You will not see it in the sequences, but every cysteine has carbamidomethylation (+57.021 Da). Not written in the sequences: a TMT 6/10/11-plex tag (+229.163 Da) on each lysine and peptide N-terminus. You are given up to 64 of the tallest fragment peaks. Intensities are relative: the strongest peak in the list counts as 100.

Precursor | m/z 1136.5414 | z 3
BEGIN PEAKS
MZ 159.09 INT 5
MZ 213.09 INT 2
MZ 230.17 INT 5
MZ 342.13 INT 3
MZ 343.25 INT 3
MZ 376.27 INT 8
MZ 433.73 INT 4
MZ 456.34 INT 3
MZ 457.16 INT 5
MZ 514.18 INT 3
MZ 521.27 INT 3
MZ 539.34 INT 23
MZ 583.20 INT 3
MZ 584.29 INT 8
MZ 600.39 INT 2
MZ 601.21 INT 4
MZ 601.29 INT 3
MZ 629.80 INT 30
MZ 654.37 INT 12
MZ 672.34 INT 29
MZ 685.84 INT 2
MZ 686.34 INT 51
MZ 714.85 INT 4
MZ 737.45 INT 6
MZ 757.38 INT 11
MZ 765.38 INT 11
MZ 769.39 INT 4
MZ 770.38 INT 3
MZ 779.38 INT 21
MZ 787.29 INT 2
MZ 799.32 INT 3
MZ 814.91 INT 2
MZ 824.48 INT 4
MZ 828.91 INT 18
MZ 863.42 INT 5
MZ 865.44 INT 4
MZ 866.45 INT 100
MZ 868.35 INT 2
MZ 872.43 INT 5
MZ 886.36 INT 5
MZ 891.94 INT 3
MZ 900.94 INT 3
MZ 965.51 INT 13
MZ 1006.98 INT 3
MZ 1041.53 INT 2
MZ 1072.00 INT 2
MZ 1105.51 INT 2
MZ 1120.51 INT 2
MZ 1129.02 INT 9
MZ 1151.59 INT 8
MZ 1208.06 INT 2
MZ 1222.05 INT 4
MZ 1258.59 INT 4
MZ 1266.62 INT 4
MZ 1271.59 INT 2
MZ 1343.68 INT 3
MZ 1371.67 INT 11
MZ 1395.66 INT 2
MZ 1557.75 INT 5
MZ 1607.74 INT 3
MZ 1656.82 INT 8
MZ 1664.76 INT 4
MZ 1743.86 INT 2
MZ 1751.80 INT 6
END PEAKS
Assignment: LLGSHSGCCGIWVSGPDEDWVPDDYK (firm, 99%)
Modified residues: only the fixed ones | Molecular formula: C145[13C]8H225N35[15N]2O47S2 | Monoisotopic mass: 3406.6004 Da | Mass error: +0.6 ppm | Intensity explained: 80% | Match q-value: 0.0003 | Termini: one end was not made by the enzyme
Ion assignments:
376.27 y1
539.34 y2
654.37 y3
769.39 y4
866.45 y5
433.73 y5(2+)
965.51 y6
1151.59 y7
1266.62 y8
1395.66 y9
1607.74 y11
1664.76 y12
1751.80 y13
343.25 b1
456.34 b2
600.39 b4
737.45 b5
824.48 b6
1041.53 b8
521.27 b8(2+)
601.29 b9(2+)
1258.59 b10
629.80 b10(2+)
1371.67 b11
686.34 b11(2+)
1557.75 b12
779.38 b12(2+)
1656.82 b13
828.91 b13(2+)
1743.86 b14
872.43 b14(2+)
900.94 b15(2+)
1006.98 b17(2+)
1129.02 b19(2+)
1222.05 b20(2+)
1271.59 b21(2+)
863.42 b14-18(2+)
891.94 b15-18(2+)
1343.68 a11
213.09 PD internal
342.13 PDE internal
457.16 PDED internal
159.09 immonium W
230.17 intact tag

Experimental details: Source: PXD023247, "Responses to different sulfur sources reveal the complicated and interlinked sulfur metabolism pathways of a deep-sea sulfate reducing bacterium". Organism(s): Oceanidesulfovibrio marinus. Conditions of this sample: run type: fraction series; strain: CS1; material: cells. Proteolysis: trypsin. MS/MS on Q Exactive Plus, fragmentation by HCD.